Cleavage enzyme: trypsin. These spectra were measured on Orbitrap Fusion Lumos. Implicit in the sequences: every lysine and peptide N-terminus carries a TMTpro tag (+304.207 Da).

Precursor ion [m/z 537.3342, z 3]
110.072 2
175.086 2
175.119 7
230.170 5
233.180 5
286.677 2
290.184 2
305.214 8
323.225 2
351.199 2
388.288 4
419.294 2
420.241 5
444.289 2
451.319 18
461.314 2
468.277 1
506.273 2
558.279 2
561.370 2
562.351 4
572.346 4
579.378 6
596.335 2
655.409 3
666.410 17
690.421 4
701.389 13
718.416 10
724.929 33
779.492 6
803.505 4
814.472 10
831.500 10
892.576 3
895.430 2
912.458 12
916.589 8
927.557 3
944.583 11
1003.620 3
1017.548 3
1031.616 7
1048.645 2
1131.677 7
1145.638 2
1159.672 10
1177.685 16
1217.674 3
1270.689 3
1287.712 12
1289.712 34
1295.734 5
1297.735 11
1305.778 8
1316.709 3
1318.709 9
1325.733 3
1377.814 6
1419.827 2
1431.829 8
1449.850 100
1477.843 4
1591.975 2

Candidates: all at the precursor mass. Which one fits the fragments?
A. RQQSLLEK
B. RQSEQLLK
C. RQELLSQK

Select C (RQELLSQK).

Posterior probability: 99%
Marked peaks: b2-NH3(2+) = 286.677; tag ion = 305.214; b3-NH3(2+) = 351.199; y1 = 451.319; b1 = 461.314; y2-H2O = 561.370; y2-NH3 = 562.351; b2-NH3 = 572.346; y2 = 579.378; y3 = 666.410; a3 = 690.421; b3-NH3 = 701.389; b3 = 718.416; y4 = 779.492; a4 = 803.505; b4-NH3 = 814.472; b4 = 831.500; y5 = 892.576; a5 = 916.589; b5-NH3 = 927.557; b5 = 944.583; a6 = 1003.620; b6 = 1031.616; y7-H2O = 1131.677; b7 = 1159.672